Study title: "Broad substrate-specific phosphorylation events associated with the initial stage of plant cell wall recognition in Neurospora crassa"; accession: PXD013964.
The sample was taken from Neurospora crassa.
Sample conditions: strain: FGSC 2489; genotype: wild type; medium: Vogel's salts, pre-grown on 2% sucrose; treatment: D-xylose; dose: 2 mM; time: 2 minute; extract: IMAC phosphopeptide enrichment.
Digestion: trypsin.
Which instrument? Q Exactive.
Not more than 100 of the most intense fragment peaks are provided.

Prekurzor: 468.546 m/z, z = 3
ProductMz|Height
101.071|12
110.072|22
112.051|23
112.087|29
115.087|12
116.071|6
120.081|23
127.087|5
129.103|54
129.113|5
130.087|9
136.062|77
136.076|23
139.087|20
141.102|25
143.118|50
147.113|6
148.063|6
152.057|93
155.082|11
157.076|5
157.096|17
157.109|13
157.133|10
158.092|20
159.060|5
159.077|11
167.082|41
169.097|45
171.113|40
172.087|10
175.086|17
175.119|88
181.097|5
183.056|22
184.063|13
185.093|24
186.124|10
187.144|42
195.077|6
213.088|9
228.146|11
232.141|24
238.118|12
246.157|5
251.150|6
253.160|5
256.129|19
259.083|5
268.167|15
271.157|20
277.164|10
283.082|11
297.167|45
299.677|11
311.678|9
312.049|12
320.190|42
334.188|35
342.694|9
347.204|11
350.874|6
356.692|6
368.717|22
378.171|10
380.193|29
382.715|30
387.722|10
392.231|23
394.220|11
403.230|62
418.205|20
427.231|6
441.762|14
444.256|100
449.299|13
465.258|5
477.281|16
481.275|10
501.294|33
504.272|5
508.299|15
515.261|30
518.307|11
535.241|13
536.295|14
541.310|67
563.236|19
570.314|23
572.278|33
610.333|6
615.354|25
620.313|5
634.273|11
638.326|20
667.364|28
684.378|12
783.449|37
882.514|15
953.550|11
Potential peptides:
1) RKFS[Phospho]PS[Phospho]PPTAR (99%)
Chemical formula: C55H92N18O21P2; Calculated mass: 1402.6160 Da; Explained intensity: 22%; Bonds covered: 5 of 10; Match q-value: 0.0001; Measured neutral mass: 1402.616 Da
Explained peaks:
m/z 175.119: y1+
m/z 246.157: y2+
m/z 347.204: y3+
m/z 444.256: y4+
m/z 541.310: y5+
m/z 271.157: y5++
m/z 157.109: y1-H2O+
m/z 158.092: y1-NH3+
m/z 228.146: y2-H2O+
m/z 427.231: y4-NH3+
m/z 610.333: y6-H3PO4+
m/z 501.294: b4-H3PO4+
m/z 251.150: b4-H3PO4++
m/z 299.677: b5-H3PO4++
m/z 129.113: a1+
m/z 112.087: R-NH3 immonium
m/z 120.081: F immonium